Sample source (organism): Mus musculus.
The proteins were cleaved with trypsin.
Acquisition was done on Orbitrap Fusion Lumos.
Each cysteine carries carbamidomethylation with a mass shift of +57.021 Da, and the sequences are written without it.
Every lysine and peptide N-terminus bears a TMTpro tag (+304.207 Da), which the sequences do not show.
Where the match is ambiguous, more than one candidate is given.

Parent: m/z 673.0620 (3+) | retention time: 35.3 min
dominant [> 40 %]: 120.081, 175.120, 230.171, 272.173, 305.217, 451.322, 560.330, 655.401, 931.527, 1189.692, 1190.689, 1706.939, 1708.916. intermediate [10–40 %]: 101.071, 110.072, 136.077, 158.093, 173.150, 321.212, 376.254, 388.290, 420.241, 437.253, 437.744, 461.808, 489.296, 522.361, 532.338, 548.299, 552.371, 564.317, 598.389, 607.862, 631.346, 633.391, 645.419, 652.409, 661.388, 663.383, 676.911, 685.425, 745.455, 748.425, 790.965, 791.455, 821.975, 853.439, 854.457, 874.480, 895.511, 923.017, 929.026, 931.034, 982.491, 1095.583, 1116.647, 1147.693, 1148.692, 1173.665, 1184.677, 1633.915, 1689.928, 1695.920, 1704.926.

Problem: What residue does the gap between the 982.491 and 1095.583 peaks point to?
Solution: Spacing 113.092 -> leucine or isoleucine (L/I), residue mass 113.084.

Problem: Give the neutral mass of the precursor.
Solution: 2016.164 Da, from (m/z − 1.00728) × 3.

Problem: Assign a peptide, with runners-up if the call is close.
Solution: ANKLESTVEVYR [99%]

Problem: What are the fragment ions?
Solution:
y1 +R: 175.12
y3 +VY: 437.25
y7: 853.44
y8 +E: 982.49
y9 +L: 1095.58
y9²⁺: 548.30
b1 +A: 376.25
b3²⁺ +NK: 461.81
b7²⁺: 676.91
b9²⁺ +VE: 790.97
y1-NH3: 158.09
b5-NH3: 1147.69
immonium Y: 136.08
tag ion: 305.22
b5-NH3 13C: 1148.69

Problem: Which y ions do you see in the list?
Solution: y1, y3, y7, y8 and y9.